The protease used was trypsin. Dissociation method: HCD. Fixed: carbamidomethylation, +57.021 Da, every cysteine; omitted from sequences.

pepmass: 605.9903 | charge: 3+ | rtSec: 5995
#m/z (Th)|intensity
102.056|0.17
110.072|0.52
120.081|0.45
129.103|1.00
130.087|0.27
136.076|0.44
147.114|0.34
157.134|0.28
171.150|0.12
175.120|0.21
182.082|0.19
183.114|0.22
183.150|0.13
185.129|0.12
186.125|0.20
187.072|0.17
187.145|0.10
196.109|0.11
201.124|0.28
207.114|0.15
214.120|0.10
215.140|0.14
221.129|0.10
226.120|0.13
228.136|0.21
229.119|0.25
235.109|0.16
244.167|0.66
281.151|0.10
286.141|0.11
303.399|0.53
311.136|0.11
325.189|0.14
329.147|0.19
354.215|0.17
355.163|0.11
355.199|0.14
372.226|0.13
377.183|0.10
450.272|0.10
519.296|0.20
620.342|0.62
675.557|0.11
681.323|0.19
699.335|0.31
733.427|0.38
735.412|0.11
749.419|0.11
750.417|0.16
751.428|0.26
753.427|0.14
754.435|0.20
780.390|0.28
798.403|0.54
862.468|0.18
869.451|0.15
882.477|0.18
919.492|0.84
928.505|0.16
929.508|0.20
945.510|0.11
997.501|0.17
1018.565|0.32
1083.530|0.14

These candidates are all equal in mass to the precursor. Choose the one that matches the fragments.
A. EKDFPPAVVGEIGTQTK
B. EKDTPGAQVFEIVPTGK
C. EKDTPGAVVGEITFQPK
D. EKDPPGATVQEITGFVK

C (EKDTPGAVVGEITFQPK). How many b and y ions does each candidate match? 1 for A, 4 for B, 13 for C and 2 for D.

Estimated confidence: 99%
Peak assignments:
y(1)	147.11
y(2)	244.17
y(3)	372.23
y(4)	519.30
y(5)	620.34
y(6)	733.43
y(7)	862.47
y(8)	919.49
y(9)	1018.57
b(5)^2+	286.14
b(7)	699.34
b(8)	798.40
b(11)	1083.53
y(1)-H2O	129.10
y(1)-NH3	130.09
y(3)-H2O	354.22
y(3)-NH3	355.20
b(3)-H2O	355.16
b(7)-H2O	681.32
b(8)-H2O	780.39
a(1)	102.06
GE internal	187.07
IT-CO internal	187.15
IT internal	215.14
QP internal	226.12
GAV internal	228.14
PGAV internal	325.19
TFQ internal	377.18
immonium F	120.08